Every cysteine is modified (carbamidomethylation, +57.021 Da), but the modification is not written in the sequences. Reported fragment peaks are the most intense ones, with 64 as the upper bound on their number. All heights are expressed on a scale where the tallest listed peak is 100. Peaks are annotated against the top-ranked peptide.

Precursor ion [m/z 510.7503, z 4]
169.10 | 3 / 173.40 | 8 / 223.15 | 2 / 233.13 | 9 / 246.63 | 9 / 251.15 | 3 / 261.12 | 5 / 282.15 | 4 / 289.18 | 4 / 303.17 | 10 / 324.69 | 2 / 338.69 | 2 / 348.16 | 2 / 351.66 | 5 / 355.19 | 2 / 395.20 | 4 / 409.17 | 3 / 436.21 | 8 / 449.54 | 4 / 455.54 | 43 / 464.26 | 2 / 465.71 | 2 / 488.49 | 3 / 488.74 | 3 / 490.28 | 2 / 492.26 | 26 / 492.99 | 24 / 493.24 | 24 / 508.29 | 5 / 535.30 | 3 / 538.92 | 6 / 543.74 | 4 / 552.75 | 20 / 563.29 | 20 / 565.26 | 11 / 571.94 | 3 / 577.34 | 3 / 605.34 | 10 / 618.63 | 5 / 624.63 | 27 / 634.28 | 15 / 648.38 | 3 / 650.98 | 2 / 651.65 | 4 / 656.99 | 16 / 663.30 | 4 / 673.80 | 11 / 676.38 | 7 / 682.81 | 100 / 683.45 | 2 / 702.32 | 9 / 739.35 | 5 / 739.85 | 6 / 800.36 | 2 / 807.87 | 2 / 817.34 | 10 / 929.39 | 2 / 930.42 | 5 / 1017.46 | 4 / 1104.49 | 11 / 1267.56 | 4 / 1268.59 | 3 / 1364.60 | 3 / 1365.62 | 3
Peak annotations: y4 = 436.21, y5 +E = 565.26, y6 +H = 702.32, y6^2+ = 351.66, y7 +D = 817.34, y7^2+ = 409.17, y8 +L = 930.42, y8^2+ = 465.71, y9 +S = 1017.46, y10 +S = 1104.49, y10^2+ = 552.75, y11 +Y = 1267.56, y11^2+ = 634.28, y12 +P = 1364.60, y12^2+ = 682.81, y12^3+ = 455.54, y13^2+ +I = 739.35, y14^2+ +H = 807.87, y14^3+ = 538.92, y15^3+ +V = 571.94, y17^3+ +GT = 624.63, y18^3+ +P = 656.99, y18^4+ = 492.99, b2 +AP = 169.10, b6 = 563.29, b6^2+ = 282.15, b7 +I = 676.38, b7^2+ = 338.69, y10-18^2+ = 543.74, y12-18^2+ = 673.80, a6 = 535.30, a7 = 648.38, internal HI-28 = 223.15, internal PY-28 = 233.13, internal HI = 251.15, internal PY = 261.12, internal PYS = 348.16, internal GTVH = 395.20, internal PGTVH = 492.26, internal PGTVHI = 605.34, internal PYSSLD = 663.30, y18^4+ M+1 = 493.24, y13^2+ M+1 = 739.85
Candidate: APGTVHIPYSSLDHESSSR
How sure: 99%
Could also be: none in contention
Mods: none
Molecular formula: C87H134N26O31
Calculated monoisotopic mass: 2038.9708 Da
Precursor mass error: +0.6 ppm
Intensity explained: 86%
Cleavages seen: 14 of 18
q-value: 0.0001
Source protein: cysteine-S-conjugate beta-lyase (patB, A0A0D8FX10)
Protein positions: 209-227
Organism: Ferrimicrobium acidiphilum
Precursor neutral mass: 2038.972 Da
Residues the ladder does not order: G3-T4, S16-R19

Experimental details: The sample was taken from Ferrimicrobium acidiphilum DSM 19497. The sample: run type: fraction series; strain: DSM 19497; material: cells; fraction: basic reverse phase fraction 08. Peptides were produced with trypsin as the protease. Fragmentation: HCD; instrument: Orbitrap Fusion.